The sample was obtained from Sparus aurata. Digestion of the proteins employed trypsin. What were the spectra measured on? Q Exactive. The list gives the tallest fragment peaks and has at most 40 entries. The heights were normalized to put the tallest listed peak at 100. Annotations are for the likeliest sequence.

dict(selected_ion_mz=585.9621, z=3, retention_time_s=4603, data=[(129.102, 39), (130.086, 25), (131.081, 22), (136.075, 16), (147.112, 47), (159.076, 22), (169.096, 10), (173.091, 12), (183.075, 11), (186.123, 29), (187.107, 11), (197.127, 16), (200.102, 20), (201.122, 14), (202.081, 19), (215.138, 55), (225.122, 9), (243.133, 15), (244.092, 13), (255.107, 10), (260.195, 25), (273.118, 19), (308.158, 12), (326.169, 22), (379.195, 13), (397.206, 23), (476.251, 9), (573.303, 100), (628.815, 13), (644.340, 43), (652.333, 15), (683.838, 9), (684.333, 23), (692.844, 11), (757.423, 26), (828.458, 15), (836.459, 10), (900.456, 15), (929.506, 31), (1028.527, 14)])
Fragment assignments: 147.112 = y1 | 129.102 = y1-H2O | 130.086 = y1-NH3 | 260.195 = y2 | 684.333 = y12-NH3++ | 131.081 = a2 | 159.076 = b2 | 273.118 = b3 | 900.456 = y8 | 628.815 = y11++ | 692.844 = y12++ | 255.107 = b3-H2O | 836.459 = y8-CH4SO | 683.838 = y12-H2O++
Shortlist:
- ASNVQDIQGHM(ox)EAVIK, 99%
Theoretical neutral mass: 1754.8621 Da | Precursor error: +1.3 ppm | From protein: Neoverrucotoxin subunit beta-like (LOC115571480, A0A671Y352) | Observed mass: 1754.864 Da | Residues the ladder does not order: A1-S2, D6-Q8, G9-V14
Likely also present: EITALAPPTMK, 2+, precursor 586.32. Ions: 243.133 = b2 | 476.251 = y4 | 573.303 = y5 | 644.340 = y6 | 757.423 = y7 | 828.458 = y8 | 929.506 = y9